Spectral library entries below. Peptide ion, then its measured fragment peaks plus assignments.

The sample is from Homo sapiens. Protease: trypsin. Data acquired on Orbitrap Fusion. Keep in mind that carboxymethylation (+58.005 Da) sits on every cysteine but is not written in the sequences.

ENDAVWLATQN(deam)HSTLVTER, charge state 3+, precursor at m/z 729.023
110.071;10.46[immonium H] 120.081;20.41
129.102;20.19 136.076;8.90
138.032;6.52 139.625;7.30
143.763;9.06 147.114;13.35
155.080;8.61 159.092;20.35[immonium W]
167.922;9.93 173.468;100.00
175.119;11.59[y1] 209.768;8.45
226.083;16.35[b2-H2O] 226.120;10.11
244.091;9.13[b2] 272.177;15.86[WL-CO internal]
274.411;9.53 300.173;9.30[WL internal]
323.111;8.09 341.111;57.09[b3-H2O]
384.154;19.71 405.212;13.09[y3]
412.150;50.77[b4-H2O] 413.138;21.37[b4-NH3]
430.158;16.28[b4] 472.239;9.84
482.043;13.71 482.120;19.35
504.282;12.51[y4] 584.789;16.69[y10-NH3 2+]
635.326;12.75 643.823;24.59[y11 2+]
670.341;12.34[y12-H2O 2+] 670.841;23.58
676.843;16.25 679.345;34.75[y12 2+]
679.846;37.30[y12 2+ 13C] 687.676;11.76
697.299;14.04[b6-H2O] 718.411;9.90[y6]
735.885;42.68[y13 2+] 736.879;21.94
805.443;45.59[y7] 811.418;12.58
819.919;18.36[y14-H2O 2+] 820.414;34.70[y14-NH3 2+]
828.925;41.73[y14 2+] 866.507;13.06
873.432;17.62 942.507;29.75[y8]
1057.534;41.28[y9] 1185.599;12.14[y10]
1287.629;12.64 1358.646;10.61
1862.361;10.97
Conf.: very strong, 98%